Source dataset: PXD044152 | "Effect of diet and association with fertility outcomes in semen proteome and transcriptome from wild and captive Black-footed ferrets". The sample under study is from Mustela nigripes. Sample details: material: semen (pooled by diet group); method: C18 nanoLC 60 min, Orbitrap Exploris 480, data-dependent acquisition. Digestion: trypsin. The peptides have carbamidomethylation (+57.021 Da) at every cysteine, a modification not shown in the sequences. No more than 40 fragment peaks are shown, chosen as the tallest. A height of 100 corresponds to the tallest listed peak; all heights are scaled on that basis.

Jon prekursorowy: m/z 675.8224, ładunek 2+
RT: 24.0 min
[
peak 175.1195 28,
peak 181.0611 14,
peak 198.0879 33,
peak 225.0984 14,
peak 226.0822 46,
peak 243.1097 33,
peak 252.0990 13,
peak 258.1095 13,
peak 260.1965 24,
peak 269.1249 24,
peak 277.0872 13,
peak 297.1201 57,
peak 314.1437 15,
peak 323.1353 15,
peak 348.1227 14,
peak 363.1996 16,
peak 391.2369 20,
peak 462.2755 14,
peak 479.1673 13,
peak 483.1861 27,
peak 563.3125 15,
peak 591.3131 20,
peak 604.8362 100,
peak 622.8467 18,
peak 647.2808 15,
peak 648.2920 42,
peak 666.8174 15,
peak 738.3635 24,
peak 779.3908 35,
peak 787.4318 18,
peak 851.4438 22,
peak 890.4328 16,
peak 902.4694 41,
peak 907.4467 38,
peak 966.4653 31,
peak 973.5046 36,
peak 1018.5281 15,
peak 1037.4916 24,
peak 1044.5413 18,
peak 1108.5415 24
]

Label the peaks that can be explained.
* 260.1965 = y2
* 391.2369 = y3
* 462.2755 = y4
* 591.3131 = y5
* 738.3635 = y6
* 851.4438 = y7
* 966.4653 = y8
* 1037.4916 = y9
* 1108.5415 = y10
* 243.1097 = b2
* 314.1437 = b3
* 902.4694 = y8-CH4SO
* 973.5046 = y9-CH4SO
* 1044.5413 = y10-CH4SO
* 225.0984 = b2-H2O
* 226.0822 = b2-NH3
* 297.1201 = b3-NH3
* 483.1861 = b5-NH3
* 666.8174 = prec-H2O^2
* 258.1095 = int. AAD
* 277.0872 = int. M(+15.99)E
* 348.1227 = int. M(+15.99)EA
* 479.1673 = int. M(+15.99)EAM

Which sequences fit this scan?
QNAADIM(+15.99)EAMLK (99%)

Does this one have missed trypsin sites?
No site was missed.